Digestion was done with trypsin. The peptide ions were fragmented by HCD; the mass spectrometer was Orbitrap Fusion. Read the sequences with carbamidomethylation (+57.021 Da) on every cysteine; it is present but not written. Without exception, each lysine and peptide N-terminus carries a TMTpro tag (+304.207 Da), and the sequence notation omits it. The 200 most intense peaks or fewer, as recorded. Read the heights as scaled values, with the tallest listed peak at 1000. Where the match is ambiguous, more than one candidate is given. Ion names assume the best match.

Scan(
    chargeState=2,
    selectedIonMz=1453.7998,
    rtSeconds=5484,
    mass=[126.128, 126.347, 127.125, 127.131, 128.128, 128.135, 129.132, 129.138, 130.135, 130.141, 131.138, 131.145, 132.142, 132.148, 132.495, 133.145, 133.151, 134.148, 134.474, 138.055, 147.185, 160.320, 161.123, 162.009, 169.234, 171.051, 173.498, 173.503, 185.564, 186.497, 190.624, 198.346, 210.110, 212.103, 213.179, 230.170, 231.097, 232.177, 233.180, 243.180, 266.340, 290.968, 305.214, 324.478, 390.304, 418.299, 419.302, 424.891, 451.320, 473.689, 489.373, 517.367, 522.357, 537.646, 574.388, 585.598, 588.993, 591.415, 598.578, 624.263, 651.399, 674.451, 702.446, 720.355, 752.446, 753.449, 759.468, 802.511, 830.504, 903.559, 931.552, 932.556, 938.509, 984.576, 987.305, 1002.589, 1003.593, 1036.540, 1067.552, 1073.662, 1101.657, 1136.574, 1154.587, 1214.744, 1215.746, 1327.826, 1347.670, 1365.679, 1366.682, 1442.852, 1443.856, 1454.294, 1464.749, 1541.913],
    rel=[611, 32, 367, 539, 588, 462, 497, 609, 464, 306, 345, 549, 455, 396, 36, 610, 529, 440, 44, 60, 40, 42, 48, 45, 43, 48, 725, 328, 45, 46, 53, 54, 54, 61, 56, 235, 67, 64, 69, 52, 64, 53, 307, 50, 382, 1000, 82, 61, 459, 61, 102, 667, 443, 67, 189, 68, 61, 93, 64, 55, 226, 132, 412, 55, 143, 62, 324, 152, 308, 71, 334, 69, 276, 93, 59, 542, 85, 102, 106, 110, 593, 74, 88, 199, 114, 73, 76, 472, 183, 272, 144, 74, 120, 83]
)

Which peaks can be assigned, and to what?
y1 +K 451.320 | y2 +A 522.357 | y3 +E 651.399 | y4 +T 752.446 | y6 +GE 938.509 | y7 +E 1067.552 | y8 +S 1154.587 | y10 +PN 1365.679 | y11 +V 1464.749 | b1 +L 418.299 | b2 +V 517.367 | b3 +G 574.388 | b4 +Q 702.446 | b5 +G 759.468 | b6 +A 830.504 | b7 +T 931.552 | b8 +A 1002.589 | b9 +V 1101.657 | b10 +L 1214.744 | b11 +L 1327.826 | b12 +D 1442.852 | b13 +V 1541.913 | y8-H2O 1136.574 | y10-H2O 1347.670 | b8-H2O 984.576 | a1 390.304 | a2 489.373 | a4 674.451 | a6 802.511 | a7 903.559 | a9 1073.662 | int(PN) 212.103 | int(ET) 231.097 | whole tag 305.214 | reporter 126.128 | reporter 127.125 | reporter 127.131 | reporter 128.128 | reporter 128.135 | reporter 129.132 | reporter 129.138 | reporter 130.135 | reporter 130.141 | reporter 131.138 | reporter 131.145 | reporter 132.142 | reporter 132.148 | reporter 133.145 | reporter 133.151 | reporter 134.148 | b1 13C 419.302 | y4 13C 753.449 | b7 13C 932.556 | b8 13C 1003.593 | b10 13C 1215.746 | y10 13C 1366.682 | b12 13C 1443.856

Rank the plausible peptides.
LVGQGATAVLLDVPNSEGETEAK
Assignment confidence: very strong, 99%
Runners-up: none

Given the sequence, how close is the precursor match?
The error is -1.5 ppm, given a calculated m/z of 1453.8020.

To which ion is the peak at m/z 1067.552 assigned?
Ion y7 is the peak at m/z 1067.552: the last 7 residues (EGETEAK), charge 1+.

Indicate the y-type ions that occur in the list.
y1, y2, y3, y4, y6, y7, y8, y10 and y11.